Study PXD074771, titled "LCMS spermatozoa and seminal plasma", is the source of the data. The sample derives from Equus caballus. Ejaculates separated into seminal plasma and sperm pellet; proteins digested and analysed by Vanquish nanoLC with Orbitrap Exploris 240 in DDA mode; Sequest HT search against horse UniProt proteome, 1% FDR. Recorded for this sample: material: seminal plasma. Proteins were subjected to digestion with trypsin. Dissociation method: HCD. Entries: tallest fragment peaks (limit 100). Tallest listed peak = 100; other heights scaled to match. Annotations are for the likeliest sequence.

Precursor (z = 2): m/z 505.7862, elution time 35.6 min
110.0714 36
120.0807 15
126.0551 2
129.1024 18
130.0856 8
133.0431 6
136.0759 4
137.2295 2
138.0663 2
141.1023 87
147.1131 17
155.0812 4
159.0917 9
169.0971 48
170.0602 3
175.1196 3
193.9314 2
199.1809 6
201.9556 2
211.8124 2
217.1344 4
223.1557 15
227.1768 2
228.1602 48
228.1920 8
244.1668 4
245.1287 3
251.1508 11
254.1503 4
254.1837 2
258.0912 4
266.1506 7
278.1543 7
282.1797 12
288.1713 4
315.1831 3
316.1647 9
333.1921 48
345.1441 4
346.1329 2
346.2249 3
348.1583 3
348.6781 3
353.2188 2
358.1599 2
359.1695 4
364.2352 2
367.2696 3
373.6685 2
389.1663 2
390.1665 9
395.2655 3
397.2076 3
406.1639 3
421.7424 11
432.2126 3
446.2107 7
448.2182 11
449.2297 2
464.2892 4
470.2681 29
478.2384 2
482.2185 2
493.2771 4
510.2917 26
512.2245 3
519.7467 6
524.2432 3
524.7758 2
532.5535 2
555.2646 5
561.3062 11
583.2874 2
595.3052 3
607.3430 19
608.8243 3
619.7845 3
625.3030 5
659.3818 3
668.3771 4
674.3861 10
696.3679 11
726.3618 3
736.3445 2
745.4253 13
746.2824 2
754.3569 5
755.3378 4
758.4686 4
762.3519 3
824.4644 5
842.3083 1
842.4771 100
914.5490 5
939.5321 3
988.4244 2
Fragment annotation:
mz,ion
147.1131,y1
333.1921,y2
448.2182,y3
561.3062,y4
674.3861,y5
745.4253,y6
842.4771,y7
421.7424,y7(2+)
939.5321,y8
470.2681,y8(2+)
169.0971,b2
266.1506,b3
129.1024,y1-H2O
130.0856,y1-NH3
315.1831,y2-H2O
316.1647,y2-NH3
824.4644,y7-H2O
141.1023,a2
199.1809,internal-IL-CO
227.1768,internal-IL
282.1797,internal-PAI
395.2655,internal-PAIL
510.2917,internal-PAILD
607.3430,internal-PPAILD
696.3679,internal-PAILDW
159.0917,imm(W)
Leading candidate: APPAILDWK, probability 0.99
Cleavages seen: 8 of 8
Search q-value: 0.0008
Protein: Solute carrier family 13 member 2 (SLC13A2, A0A9L0SLH3)
Protein positions: 444-452